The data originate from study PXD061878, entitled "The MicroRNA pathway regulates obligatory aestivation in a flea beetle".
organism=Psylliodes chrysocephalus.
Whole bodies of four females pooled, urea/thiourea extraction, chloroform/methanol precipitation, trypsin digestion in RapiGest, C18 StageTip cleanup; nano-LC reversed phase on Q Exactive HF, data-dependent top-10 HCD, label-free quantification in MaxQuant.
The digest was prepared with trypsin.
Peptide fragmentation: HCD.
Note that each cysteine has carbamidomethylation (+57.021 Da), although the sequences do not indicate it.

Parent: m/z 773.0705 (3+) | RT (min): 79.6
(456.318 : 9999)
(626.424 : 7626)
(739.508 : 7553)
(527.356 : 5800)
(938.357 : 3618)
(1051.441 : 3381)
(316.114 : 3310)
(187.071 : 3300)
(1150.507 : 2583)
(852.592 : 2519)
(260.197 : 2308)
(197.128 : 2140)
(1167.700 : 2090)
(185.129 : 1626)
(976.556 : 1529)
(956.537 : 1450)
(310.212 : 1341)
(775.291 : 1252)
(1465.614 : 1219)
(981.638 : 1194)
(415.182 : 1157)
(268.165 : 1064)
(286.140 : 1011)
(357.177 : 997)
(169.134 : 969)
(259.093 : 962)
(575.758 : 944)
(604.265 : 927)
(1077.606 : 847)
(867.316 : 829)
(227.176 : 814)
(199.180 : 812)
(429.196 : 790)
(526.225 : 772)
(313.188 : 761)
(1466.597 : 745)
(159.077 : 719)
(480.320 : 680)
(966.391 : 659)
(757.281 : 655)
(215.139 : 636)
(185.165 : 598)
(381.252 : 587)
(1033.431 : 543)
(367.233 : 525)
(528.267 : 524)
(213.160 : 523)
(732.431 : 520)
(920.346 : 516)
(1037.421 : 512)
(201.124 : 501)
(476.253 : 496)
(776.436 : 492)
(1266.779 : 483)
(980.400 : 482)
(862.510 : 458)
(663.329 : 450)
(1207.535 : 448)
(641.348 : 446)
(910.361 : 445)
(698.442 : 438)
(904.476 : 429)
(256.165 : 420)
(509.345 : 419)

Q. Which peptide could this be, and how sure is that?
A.
1. ALACDDEYLVGEEILVAPVIK (confidence 99%)

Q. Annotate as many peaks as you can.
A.
456.32 y4
626.42 y6
739.51 y7
527.36 y5
938.36 b8
1051.44 b9
316.11 int(GEE)
187.07 int(GE)
1150.51 b10
852.59 y8
260.20 y2
197.13 int(PV)
1167.70 y11
185.13 b2
310.21 int(PVI)
775.29 b7
1465.61 b13
981.64 y9
415.18 int(VGEE)
268.17 int(VAP)
286.14 int(VGE)
169.13 int(PV-CO)
259.09 int(EE)
227.18 int(IL)
199.18 int(IL-CO)
429.20 int(GEEI)
159.08 int(GE-CO)
757.28 b7-H2O
185.17 int(LV-CO)
381.25 int(LVAP)
1033.43 b9-H2O
367.23 int(VAPV)
213.16 int(LV)
920.35 b8-H2O
1266.78 y12
1207.54 b11
910.36 a8
256.17 b3